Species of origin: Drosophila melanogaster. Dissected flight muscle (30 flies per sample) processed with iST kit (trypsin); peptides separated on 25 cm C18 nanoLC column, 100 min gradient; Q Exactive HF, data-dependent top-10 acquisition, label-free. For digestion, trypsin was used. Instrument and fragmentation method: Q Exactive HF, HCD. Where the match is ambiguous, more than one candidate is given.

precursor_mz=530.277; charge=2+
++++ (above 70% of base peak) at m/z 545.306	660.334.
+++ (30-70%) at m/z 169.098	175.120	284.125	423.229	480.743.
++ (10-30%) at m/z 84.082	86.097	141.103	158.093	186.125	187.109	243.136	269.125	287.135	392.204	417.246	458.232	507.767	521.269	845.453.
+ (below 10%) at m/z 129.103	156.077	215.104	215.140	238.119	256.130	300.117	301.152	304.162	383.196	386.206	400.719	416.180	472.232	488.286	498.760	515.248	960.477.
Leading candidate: VDK(+57.02)DGALER
Certainty: fairly confident, 90%
Modified residues: carbamidomethylation on K3; Monoisotopic mass: 1058.5356 Da; Intensity explained: 69%; Bond coverage: 8 of 8; Measured neutral mass: 1058.539 Da
Peak assignments:
- 86.097: Imm-L/I
- 158.093: y1-NH3
- 175.120: y1
- 187.109: a2
- 215.104: b2
- 215.140: int(LE-CO)
- 243.136: int(LE)
- 287.135: y2-NH3
- 301.152: int(DK(+57.02))
- 304.162: y2
- 383.196: b3-NH3
- 416.180: int(DK(+57.02)D)
- 417.246: y3
- 423.229: y7++
- 472.232: y8-NH3++
- 480.743: y8++
- 488.286: y4
- 515.248: b4
- 521.269: precursor-H2O++
- 545.306: y5
- 660.334: y6
- 845.453: y7
- 960.477: y8